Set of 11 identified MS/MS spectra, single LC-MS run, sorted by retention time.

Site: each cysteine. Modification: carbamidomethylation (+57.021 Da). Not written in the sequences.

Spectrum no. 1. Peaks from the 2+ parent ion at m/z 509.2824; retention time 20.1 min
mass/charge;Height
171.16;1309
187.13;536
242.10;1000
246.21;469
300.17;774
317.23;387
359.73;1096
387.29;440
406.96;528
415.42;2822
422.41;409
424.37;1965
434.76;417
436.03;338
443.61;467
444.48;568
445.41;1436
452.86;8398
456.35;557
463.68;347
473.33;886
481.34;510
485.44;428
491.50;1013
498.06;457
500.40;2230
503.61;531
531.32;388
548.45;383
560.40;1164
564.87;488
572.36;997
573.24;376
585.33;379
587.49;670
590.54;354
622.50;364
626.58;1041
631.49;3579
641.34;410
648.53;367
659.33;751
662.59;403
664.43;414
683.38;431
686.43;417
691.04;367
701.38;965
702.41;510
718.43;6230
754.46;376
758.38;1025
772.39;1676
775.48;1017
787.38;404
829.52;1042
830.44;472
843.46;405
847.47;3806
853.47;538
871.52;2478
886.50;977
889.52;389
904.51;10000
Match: LGESADKAVK
ID confidence: 99%
Molecular formula: C43H76N12O16 | Bond coverage: 9 of 9 | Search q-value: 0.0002
Peaks accounted for:
y2	246.21
y3	317.23
y4	445.41
y5	560.40
y6	631.49
y7	718.43
y7++	359.73
y8	847.47
y8++	424.37
y9	904.51
y9++	452.86
b2	171.16
b3	300.17
b4	387.29
b7	701.38
b8	772.39
b9	871.52
y8-H2O	829.52
y8-H2O++	415.42
y9-H2O	886.50
b7-H2O	683.38
b8-H2O	754.46
b9-H2O	853.47
a9	843.46
precursor-H2O++	500.40
b7 iso1	702.41

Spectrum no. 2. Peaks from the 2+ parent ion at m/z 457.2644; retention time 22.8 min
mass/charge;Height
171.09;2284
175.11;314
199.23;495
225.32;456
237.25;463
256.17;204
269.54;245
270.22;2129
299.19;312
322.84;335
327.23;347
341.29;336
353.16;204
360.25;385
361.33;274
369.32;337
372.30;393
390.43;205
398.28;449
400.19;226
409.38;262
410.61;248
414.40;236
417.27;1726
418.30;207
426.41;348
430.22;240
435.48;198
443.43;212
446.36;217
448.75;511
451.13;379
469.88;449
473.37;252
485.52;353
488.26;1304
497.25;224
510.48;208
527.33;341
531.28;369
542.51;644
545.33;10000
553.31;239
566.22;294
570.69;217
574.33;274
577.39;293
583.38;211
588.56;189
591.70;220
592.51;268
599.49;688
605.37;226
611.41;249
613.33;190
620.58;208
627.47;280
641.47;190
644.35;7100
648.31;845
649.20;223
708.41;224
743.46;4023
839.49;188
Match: AVVVGAGGAGR
ID confidence: 99%
Molecular formula: C38H68N14O12 | Bond coverage: 8 of 10 | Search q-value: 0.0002
Peaks accounted for:
y1	175.11
y4	360.25
y5	417.27
y6	488.26
y7	545.33
y8	644.35
y9	743.46
b2	171.09
b3	270.22
b4	369.32
b5	426.41
b6	497.25
b8	611.41
y5-NH3	400.19
a4	341.29
y5 iso1	418.30

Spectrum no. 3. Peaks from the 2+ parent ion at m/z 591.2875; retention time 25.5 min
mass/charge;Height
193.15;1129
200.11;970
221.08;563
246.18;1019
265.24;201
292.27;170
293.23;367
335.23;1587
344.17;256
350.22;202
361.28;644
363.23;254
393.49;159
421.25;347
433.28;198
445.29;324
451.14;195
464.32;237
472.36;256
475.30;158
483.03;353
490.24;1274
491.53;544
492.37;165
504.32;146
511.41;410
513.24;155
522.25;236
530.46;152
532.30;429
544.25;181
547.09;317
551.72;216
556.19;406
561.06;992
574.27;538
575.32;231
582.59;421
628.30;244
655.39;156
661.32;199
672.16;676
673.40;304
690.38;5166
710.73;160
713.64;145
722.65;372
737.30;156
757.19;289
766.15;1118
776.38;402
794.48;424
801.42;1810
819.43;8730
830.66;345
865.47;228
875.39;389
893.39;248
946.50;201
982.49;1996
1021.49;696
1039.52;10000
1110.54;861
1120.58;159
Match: AAGYETVEDVK
ID confidence: 99%
Molecular formula: C51H80N12O20 | Bond coverage: 8 of 10 | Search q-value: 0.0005
Peaks accounted for:
y2	246.18
y3	361.28
y4	490.24
y6	690.38
y7	819.43
y8	982.49
y9	1039.52
y10	1110.54
b3	200.11
b4	363.23
y3-NH3	344.17
y7-H2O	801.42
y9-H2O	1021.49
a4	335.23
a5	464.32

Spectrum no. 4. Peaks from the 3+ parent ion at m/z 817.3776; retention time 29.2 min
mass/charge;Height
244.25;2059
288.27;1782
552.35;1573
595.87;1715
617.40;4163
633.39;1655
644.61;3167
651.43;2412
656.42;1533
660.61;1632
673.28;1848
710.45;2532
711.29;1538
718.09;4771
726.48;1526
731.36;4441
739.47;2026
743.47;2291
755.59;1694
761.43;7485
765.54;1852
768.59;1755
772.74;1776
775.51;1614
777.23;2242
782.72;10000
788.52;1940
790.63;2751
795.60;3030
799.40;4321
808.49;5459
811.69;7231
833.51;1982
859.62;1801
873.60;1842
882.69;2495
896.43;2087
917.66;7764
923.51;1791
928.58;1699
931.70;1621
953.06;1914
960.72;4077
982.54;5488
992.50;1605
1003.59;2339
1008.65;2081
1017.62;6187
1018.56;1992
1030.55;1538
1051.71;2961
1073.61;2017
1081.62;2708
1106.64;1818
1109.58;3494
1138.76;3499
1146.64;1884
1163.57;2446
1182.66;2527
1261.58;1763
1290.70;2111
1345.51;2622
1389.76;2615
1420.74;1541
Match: GSDRDGVTLDRDGSWTDAELER
ID confidence: 99%
Molecular formula: C99H156N32O41 | Bond coverage: 13 of 21 | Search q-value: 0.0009
Peaks accounted for:
y5	617.40
y7	833.51
y9	1106.64
y10	1163.57
y12++	718.09
y13++	775.51
y15++	882.69
y17++	960.72
y19+++	731.36
b8	788.52
b12++	644.61
b17++	917.66
b18++	953.06
b19++	1017.62
b21++	1138.76
b19-H2O++	1008.65
precursor-H2O+++	811.69

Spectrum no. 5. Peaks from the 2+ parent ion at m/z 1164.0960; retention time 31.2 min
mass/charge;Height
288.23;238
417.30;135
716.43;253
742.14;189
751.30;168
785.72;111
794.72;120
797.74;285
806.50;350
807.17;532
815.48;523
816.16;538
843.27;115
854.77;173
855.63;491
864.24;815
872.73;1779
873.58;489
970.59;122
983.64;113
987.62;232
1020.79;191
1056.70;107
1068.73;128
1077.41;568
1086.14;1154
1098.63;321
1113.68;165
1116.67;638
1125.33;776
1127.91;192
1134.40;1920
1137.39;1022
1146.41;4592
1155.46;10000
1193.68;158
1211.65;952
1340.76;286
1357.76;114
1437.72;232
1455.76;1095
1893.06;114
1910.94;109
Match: VLAALDDERIDEDRAVEEIR
ID confidence: 99%
Molecular formula: C97H163N29O37 | Bond coverage: 8 of 19 | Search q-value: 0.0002
Peaks accounted for:
y2	288.23
y3	417.30
y6	716.43
y8	987.62
y9	1116.67
y13++	815.48
b9	983.64
b11	1211.65
b12	1340.76
b13	1455.76
b17	1910.94
y7-NH3	855.63
y8-NH3	970.59
y9-H2O	1098.63
y14-H2O++	864.24
b11-H2O	1193.68
b13-H2O	1437.72
b17-H2O	1893.06
y7 or y14++	872.73
precursor-H2O++	1155.46

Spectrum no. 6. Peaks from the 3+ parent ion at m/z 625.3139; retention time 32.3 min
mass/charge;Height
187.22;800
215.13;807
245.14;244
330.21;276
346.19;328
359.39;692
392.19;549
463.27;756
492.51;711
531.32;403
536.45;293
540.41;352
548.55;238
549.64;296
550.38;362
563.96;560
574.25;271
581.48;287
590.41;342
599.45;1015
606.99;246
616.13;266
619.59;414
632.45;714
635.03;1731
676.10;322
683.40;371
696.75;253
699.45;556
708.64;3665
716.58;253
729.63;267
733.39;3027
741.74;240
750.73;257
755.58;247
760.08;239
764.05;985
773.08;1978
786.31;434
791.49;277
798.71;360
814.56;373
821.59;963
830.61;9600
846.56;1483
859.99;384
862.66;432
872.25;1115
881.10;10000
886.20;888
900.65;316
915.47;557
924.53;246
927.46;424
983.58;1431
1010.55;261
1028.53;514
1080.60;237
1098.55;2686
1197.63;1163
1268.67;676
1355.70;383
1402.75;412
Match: ITEEFGVDHITTGDALR
ID confidence: 99%
Molecular formula: C81H128N22O29 | Bond coverage: 10 of 16 | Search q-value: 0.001
Peaks accounted for:
y3	359.39
y5	531.32
y6	632.45
y7	733.39
y8	846.56
y9	983.58
y9++	492.51
y10	1098.55
y11	1197.63
y11++	599.45
y15++	830.61
y16++	881.10
b2	215.13
b9	1028.53
y10-H2O	1080.60
y15-H2O++	821.59
b9-H2O	1010.55
a2	187.22
y16-H2O++ or y16-NH3++	872.25

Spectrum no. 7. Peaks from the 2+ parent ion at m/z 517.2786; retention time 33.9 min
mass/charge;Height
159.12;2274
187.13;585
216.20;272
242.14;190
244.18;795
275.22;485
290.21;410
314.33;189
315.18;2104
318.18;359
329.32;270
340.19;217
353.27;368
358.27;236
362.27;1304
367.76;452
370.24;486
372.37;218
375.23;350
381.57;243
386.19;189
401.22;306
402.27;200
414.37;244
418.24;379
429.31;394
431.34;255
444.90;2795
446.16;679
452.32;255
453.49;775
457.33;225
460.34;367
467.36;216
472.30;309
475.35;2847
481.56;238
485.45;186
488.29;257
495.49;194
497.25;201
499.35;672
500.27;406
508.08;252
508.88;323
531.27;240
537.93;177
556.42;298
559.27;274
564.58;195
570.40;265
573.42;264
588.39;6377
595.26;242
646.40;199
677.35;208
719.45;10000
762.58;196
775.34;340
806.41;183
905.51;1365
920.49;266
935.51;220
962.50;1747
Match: AGWMIISGAK
ID confidence: 99%
Molecular formula: C47H76N12O12S | Bond coverage: 7 of 9 | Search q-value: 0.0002
Peaks accounted for:
y3	275.22
y4	362.27
y5	475.35
y6	588.39
y7	719.45
y8	905.51
y9	962.50
b3	315.18
b4	446.16
b5	559.27
y5-H2O	457.33
y6-H2O	570.40
a4	418.24
a5	531.27
imm. W	159.12

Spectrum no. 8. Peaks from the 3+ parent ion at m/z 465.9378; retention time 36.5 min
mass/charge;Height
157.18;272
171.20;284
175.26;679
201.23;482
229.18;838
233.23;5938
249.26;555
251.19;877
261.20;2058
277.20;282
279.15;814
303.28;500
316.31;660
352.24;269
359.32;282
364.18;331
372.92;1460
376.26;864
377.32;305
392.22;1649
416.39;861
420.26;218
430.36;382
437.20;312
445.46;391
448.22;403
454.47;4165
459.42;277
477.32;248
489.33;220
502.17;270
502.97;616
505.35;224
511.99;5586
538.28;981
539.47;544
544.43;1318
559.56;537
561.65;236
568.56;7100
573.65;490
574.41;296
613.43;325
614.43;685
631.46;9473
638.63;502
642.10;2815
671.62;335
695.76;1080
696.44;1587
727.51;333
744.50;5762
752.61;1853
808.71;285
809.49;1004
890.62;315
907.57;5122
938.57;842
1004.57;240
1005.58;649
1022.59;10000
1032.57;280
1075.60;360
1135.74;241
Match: LFIDYLSQLKR
ID confidence: 99%
Molecular formula: C66H106N16O17 | Bond coverage: 10 of 10 | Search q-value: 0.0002
Peaks accounted for:
y1	175.26
y2	303.28
y3	416.39
y4	544.43
y5	631.46
y5++	316.31
y6	744.50
y6++	372.92
y7	907.57
y7++	454.47
y8	1022.59
y8++	511.99
y9	1135.74
y9++	568.56
y10++	642.10
b2	261.20
b4	489.33
y1-H2O	157.18
y5-H2O	613.43
y5-NH3	614.43
y6-NH3	727.51
y8-H2O	1004.57
y8-NH3	1005.58
b9-H2O	1075.60
b9-H2O++	538.28
a2	233.23

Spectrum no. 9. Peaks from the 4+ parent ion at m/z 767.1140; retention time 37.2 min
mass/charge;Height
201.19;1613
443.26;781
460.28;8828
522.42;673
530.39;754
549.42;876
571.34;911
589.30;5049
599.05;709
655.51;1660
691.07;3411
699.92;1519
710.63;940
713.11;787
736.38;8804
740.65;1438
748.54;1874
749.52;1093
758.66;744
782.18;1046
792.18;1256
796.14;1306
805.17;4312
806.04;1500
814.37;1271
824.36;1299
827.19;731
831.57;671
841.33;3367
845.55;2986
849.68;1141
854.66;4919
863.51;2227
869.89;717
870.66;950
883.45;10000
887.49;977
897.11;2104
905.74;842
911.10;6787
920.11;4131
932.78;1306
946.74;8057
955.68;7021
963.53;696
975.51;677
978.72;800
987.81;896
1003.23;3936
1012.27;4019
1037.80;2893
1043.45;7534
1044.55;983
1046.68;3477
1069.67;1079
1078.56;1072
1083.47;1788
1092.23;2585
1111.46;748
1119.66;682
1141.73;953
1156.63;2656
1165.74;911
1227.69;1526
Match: EVADDPAAYADRHAGSVLALCFFEPSTR
ID confidence: 90%
Molecular formula: C134H201N37O44S | Bond coverage: 9 of 27 | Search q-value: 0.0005
Peaks accounted for:
y4	460.28
y5	589.30
y6	736.38
y7	883.45
y8	1043.45
y8++	522.42
y9	1156.63
y10	1227.69
b5	530.39
b17++	863.51
b18++	920.11
b19++	955.68
b20++	1012.27
b21++	1092.23
b22++	1165.74
y4-NH3	443.26
y5-H2O	571.34
y16-H2O++	887.49
b18-H2O++	911.10
b20-H2O++	1003.23
a2	201.19
a10	975.51
y26+++ or b19-H2O++	946.74
y8 iso1	1044.55

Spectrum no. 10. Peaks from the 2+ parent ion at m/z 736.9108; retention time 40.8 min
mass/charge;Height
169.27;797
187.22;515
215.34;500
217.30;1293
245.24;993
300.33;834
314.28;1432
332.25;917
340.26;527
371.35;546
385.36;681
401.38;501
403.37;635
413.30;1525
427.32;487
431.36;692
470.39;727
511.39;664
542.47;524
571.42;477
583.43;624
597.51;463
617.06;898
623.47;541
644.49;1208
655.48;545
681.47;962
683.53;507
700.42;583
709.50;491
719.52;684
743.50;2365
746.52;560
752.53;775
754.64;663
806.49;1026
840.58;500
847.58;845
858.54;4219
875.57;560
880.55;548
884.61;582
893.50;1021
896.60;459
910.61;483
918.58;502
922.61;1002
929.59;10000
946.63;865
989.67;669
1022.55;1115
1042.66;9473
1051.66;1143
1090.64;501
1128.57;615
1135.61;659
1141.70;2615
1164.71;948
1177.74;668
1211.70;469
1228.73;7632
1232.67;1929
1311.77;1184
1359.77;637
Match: LMSVIADVNELIR
ID confidence: 99%
Molecular formula: C64H113N17O20S | Bond coverage: 9 of 12 | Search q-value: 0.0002
Peaks accounted for:
y3	401.38
y5	644.49
y6	743.50
y7	858.54
y8	929.59
y9	1042.66
y10	1141.70
y10++	571.42
y11	1228.73
y12	1359.77
b2	245.24
b3	332.25
b4	431.36
y7-H2O	840.58
y11-NH3	1211.70
b3-H2O	314.28
b4-H2O	413.30
b6-H2O	597.51
a2	217.30
a4	403.37

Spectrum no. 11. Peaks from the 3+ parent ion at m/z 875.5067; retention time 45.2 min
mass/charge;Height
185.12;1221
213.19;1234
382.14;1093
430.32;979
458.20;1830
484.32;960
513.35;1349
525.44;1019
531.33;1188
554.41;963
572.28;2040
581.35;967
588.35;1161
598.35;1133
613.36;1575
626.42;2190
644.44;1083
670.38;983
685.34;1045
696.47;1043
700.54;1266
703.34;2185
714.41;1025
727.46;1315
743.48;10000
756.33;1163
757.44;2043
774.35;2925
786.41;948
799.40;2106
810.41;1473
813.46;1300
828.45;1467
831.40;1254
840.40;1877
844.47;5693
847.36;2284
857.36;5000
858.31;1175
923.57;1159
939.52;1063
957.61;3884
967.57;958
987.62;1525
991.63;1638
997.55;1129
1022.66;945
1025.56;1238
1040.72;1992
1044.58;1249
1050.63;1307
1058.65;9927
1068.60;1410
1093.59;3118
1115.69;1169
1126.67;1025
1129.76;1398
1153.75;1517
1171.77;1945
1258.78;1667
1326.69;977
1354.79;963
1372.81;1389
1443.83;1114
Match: VIVGSGLPLMTLANSITLTPGTLTVR
ID confidence: 99%
Molecular formula: C117H206N30O35S | Bond coverage: 13 of 25 | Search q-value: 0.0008
Peaks accounted for:
y7	743.48
y8	844.47
y9	957.61
y10	1058.65
y11	1171.77
y12	1258.78
y13	1372.81
y14	1443.83
b2	213.19
b6	513.35
b7	626.42
b10	967.57
b11	1068.60
b15++	727.46
y13-H2O	1354.79
b11-H2O	1050.63
a2 or b4++	185.12
y10-H2O or a11	1040.72
y11-H2O or a12	1153.75

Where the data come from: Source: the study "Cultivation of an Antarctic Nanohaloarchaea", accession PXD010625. Experimental condition: run type: fraction series; organism: Candidatus Nanohaloarchaeum antarcticus with Halorubrum lacusprofundi (enrichment co-culture); material: cells (whole cell protein extract); extract: SDS-PAGE gel slice, in-gel trypsin digest; fraction: gel slice below 52 kDa. Proteolysis was carried out with trypsin. MS/MS acquired on Orbitrap Fusion Lumos. The fragment scans are low resolution (about ±0.5 m/z).